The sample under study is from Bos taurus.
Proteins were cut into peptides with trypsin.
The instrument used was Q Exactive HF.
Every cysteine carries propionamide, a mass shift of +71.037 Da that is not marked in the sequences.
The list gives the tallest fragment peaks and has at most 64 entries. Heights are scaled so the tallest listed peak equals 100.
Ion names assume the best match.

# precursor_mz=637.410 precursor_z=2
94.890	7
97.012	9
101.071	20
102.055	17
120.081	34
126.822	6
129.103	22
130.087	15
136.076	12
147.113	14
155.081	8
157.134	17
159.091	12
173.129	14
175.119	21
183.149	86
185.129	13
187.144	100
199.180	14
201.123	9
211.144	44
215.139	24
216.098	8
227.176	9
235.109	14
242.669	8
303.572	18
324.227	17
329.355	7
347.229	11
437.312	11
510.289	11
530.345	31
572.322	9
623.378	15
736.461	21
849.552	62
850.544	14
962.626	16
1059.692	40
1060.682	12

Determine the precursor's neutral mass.
Computed: 1272.805 Da. Method: (m/z − 1.00728) × 2.

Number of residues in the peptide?
11 amino acid residues.

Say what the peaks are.
147.113 y1 +K | 347.229 y3 +SI | 510.289 y4 +Y | 623.378 y5 +L | 736.461 y6 +L | 849.552 y7 +L | 962.626 y8 +I | 1059.692 y9 +P | 530.345 y9^2 | 215.139 b2 +TL | 129.103 y1-H2O | 130.087 y1-NH3 | 187.144 a2 | 173.129 internal-SI-CO | 183.149 internal-LP-CO | 199.180 internal-IL-CO | 201.123 internal-SI | 211.144 internal-LP | 227.176 internal-IL | 324.227 internal-LPI | 437.312 internal-LPIL | 136.076 Imm-Y

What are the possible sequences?
TLPILLLYSIK
Assignment confidence: 99%
Other candidates: -